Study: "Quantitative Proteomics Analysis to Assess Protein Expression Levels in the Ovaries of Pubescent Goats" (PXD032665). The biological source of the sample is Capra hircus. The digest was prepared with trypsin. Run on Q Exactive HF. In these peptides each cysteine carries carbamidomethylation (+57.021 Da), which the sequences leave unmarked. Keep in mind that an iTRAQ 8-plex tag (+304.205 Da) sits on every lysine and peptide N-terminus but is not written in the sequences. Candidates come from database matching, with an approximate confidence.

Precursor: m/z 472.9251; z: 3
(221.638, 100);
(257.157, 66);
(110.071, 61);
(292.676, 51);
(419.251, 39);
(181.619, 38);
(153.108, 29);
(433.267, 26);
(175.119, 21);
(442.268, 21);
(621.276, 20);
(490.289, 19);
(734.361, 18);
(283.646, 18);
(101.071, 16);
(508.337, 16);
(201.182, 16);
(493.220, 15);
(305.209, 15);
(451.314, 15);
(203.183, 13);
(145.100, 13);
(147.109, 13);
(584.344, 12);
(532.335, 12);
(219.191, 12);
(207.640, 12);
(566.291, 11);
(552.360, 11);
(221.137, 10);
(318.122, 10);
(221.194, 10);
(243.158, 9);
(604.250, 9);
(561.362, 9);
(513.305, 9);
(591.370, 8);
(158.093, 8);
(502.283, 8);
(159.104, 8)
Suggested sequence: HAAVIQASCR, confident, 99%
Modifications: only the fixed ones
Chemical formula: C52[13C]7H101N20[15N]O17S
Theoretical neutral mass: 1415.7610 Da
Precursor error: -5.3 ppm
Explained intensity: 53%
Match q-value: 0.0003
Species: Capra hircus
Order not shown by the fragments: A7-C9
Fragment matches:
- 221.638: b1++
- 257.157: b2++
- 110.071: Imm-H
- 292.676: b3++
- 175.119: y1
- 442.268: b1
- 621.276: y5
- 734.361: y6
- 101.071: Imm-Q
- 493.220: y4
- 584.344: b3
- 318.122: y2-NH3
- 604.250: y5-NH3
- 513.305: b2
- 158.093: y1-NH3